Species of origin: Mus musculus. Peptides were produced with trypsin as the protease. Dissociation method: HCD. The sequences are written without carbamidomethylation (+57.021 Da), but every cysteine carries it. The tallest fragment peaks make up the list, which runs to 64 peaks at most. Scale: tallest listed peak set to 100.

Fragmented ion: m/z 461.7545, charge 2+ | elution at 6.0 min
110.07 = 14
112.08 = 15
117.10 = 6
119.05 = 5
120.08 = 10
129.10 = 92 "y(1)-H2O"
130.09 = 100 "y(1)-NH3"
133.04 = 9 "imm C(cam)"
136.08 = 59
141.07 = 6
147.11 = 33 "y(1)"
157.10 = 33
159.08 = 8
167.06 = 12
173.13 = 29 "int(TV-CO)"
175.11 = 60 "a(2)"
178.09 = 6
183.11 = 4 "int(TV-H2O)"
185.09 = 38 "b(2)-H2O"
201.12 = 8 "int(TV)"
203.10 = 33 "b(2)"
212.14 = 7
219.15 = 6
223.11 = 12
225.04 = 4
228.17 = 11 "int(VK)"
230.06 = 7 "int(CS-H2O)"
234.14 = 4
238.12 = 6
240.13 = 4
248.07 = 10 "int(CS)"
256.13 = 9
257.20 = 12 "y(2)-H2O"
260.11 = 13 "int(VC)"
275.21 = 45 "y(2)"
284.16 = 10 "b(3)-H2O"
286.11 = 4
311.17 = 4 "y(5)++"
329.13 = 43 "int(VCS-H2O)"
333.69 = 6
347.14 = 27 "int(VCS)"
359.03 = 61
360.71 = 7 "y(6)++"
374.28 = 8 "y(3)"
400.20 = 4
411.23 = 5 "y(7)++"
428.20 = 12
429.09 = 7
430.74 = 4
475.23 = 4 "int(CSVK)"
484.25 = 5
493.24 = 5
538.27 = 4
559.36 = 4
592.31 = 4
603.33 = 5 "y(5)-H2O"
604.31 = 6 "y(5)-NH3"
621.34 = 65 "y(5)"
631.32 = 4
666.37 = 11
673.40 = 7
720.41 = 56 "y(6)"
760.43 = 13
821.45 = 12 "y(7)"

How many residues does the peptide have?
8 residues long.

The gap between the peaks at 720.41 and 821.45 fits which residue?
The spacing of 101.04 matches threonine (T), whose residue mass is 101.05.

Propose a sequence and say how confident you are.
TTVCSVKK
Assignment confidence: 99%
Next best: n/a